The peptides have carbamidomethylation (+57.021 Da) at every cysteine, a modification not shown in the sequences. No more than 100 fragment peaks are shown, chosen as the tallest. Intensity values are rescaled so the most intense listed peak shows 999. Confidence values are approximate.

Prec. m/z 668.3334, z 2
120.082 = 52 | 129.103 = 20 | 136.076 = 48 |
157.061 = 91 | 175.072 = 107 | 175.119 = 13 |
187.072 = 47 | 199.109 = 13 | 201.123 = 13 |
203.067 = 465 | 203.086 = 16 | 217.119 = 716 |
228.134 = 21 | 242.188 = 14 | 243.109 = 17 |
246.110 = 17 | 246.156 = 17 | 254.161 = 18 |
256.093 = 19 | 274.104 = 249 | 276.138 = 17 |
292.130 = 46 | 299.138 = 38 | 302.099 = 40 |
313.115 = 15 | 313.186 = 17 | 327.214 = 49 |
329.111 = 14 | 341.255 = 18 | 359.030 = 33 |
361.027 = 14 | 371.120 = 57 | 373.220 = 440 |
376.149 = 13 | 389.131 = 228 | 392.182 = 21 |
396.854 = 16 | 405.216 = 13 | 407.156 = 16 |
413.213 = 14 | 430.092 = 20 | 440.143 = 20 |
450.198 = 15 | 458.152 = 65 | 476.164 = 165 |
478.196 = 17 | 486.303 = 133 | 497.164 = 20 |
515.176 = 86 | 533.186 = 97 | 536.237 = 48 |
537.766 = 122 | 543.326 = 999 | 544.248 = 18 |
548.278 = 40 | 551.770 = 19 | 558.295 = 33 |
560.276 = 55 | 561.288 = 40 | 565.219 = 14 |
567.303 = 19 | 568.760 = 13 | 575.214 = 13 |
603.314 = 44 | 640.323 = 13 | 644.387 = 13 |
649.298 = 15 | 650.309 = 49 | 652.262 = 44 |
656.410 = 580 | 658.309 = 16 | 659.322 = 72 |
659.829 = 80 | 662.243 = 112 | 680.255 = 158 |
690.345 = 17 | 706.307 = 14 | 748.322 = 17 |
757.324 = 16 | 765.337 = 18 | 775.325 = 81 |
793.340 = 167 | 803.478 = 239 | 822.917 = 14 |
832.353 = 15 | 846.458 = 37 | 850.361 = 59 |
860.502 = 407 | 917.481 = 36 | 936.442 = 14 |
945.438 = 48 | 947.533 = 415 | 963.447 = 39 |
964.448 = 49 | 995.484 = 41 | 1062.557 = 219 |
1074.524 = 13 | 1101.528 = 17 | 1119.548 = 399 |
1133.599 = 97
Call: SDADSGFLGLRPT (near certain)
Elemental formula: C57H90N16O21
Explained intensity: 85%
Bonds covered: 10 of 12
Source protein: Ribosome biogenesis protein NOP53 (NOP53, Q9NZM5)
Protein positions: 16-28
Observed mass: 1334.652 Da
Assignments:
| m/z | ion |
|---|---|
| 543.326 | y5 |
| 217.119 | y2 |
| 656.410 | y6 |
| 203.067 | b2 |
| 373.220 | y3 |
| 947.533 | y9 |
| 860.502 | y8 |
| 1119.548 | b11 |
| 274.104 | b3 |
| 803.478 | y7 |
| 389.131 | b4 |
| 1062.557 | y10 |
| 793.340 | b8 |
| 476.164 | b5 |
| 680.255 | b7 |
| 486.303 | y4 |
| 662.243 | b7-H2O |
| 175.072 | a2 |
| 533.186 | b6 |
| 1133.599 | y11 |
| 515.176 | b6-H2O |
| 775.325 | b8-H2O |
| 659.829 | p-H2O(2+) M+1 |
| 659.322 | p-H2O(2+) |
| 458.152 | b5-H2O |
| 850.361 | b9 |
| 371.120 | b4-H2O |
| 560.276 | b11(2+) |
| 120.082 | imm F |
| 327.214 | internal GLR |
| 945.438 | b10-H2O |
| 187.072 | internal DA |
| 292.130 | internal SGF |
| 652.262 | a7 |
| 302.099 | internal DAD |
| 963.447 | b10 |
| 558.295 | y11-H2O(2+) |
| 567.303 | y11(2+) |
| 256.093 | b3-H2O |
| 254.161 | internal RP |
| 246.110 | a3 |
| 1101.528 | b11-H2O |
| 407.156 | internal DSGF |
| 832.353 | b9-H2O |
| 405.216 | internal SGFL |
| 199.109 | y2-H2O |

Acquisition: The sample was prepared from Homo sapiens. Frag. method: HCD.